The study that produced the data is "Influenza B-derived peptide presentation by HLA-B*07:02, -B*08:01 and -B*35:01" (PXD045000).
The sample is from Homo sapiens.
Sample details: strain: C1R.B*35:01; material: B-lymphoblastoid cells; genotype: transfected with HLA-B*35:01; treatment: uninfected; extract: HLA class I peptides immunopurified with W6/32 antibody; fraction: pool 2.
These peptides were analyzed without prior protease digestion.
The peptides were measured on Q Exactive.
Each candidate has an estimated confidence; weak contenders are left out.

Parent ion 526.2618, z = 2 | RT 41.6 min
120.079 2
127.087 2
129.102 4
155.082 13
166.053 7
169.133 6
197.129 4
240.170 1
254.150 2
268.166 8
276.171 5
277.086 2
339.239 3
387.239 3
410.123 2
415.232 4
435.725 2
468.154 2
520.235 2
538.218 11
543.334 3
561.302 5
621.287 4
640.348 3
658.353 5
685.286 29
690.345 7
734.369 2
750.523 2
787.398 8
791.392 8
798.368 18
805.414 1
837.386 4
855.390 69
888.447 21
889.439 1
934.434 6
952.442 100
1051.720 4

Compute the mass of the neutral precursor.
The expression (m/z − 1.00728) × 2 evaluates to 1050.509 Da.

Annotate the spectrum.
y1 +M(+15.99) 166.053; y3 +DE 410.123; y4 +K 538.218; y5 +F 685.286; y6 +L 798.368; y7 +G 855.390; y8 +P 952.442; b2 +VP 197.129; b3 +G 254.150; y2-H2O 277.086; y5-CH4SO 621.287; y6-CH4SO 734.369; y7-CH4SO 791.392; y7-H2O 837.386; y8-CH4SO 888.447; y8-H2O 934.434; a2 169.133; int PG-CO 127.087; int PG 155.082; int PGL 268.166; int FK 276.171; int PGLF 415.232; int PGLFKD 658.353; imm F 120.079

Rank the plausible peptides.
VPGLFKDEM(+15.99)
Match probability: 0.99

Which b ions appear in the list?
b2 and b3.

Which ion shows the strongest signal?
The m/z 952.442 peak is y8, meaning the last 8 residues (PGLFKDEM), charge 1+.

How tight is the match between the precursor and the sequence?
A theoretical m/z of 526.2601 puts the error at +3.3 ppm.